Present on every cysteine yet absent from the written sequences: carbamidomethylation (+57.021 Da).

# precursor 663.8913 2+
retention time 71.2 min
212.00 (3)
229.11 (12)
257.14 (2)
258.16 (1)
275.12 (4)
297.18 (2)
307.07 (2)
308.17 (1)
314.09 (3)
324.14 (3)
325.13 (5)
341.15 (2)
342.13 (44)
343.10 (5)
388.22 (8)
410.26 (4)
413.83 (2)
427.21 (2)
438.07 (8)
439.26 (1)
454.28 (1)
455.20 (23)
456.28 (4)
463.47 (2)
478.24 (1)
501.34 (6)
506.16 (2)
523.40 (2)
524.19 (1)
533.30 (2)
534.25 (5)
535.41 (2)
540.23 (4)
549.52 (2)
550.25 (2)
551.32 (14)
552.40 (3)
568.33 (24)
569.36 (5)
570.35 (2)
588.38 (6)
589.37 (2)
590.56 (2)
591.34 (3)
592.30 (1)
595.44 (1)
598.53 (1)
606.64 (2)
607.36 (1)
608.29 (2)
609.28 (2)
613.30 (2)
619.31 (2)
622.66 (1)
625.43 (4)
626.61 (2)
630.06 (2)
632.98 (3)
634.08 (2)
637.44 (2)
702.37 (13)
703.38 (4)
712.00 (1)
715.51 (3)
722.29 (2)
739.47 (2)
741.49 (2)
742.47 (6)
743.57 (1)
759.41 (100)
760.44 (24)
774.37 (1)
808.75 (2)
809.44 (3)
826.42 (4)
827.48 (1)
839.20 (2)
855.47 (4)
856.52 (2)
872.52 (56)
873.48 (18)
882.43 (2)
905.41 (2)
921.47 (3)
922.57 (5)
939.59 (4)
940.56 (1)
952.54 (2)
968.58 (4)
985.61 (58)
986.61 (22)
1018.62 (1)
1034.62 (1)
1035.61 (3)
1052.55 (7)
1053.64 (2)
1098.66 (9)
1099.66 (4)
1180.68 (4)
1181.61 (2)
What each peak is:
y2: 275.12
y3: 388.22
y4: 501.34
y5: 588.38
y6: 702.37
y7: 759.41
y8: 872.52
y9: 985.61
y10: 1098.66
b2: 229.11
b3: 342.13
b4: 455.20
b5: 568.33
b6: 625.43
b7: 739.47
b8: 826.42
b9: 939.59
b10: 1052.55
b11: 1180.68
y7-NH3: 742.47
y8-NH3: 855.47
y9-NH3: 968.58
b2-NH3: 212.00
b3-H2O: 324.14
b3-NH3: 325.13
b4-NH3: 438.07
b5-NH3: 551.32
b6-NH3: 608.29
b8-NH3: 809.44
b9-H2O: 921.47
b9-NH3: 922.57
b10-NH3: 1035.61
a3: 314.09
a5: 540.23
b4-NH3 isotope: 439.26
b4 isotope: 456.28
b5-NH3 isotope: 552.40
b5 isotope: 569.36
y5 isotope: 589.37
b6 isotope: 626.61
y6 isotope: 703.38
y7-NH3 isotope: 743.57
y7 isotope: 760.44
b8 isotope: 827.48
y8-NH3 isotope: 856.52
y8 isotope: 873.48
b9 isotope: 940.56
y9 isotope: 986.61
b10 isotope: 1053.64
y10 isotope: 1099.66
b11 isotope: 1181.61
Proposed sequence: NNILIGNSLIQK
Confidence: 0.99
Chemical formula: C58H103N17O18
Error: +1.0 ppm
Matched intensity: 86%
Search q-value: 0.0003

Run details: The study's record names Mesomycoplasma hyopneumoniae 232 and Mycoplasma feriruminatoris. Recorded for this sample: strain: 232; material: cells; medium: Hayflick medium without glucose with 0.5% sodium pyruvate; time: 48 h growth. The digestion used trypsin. Instrument: LTQ Orbitrap Velos (fragmentation by CID). Fragment m/z values are accurate only to about 0.5.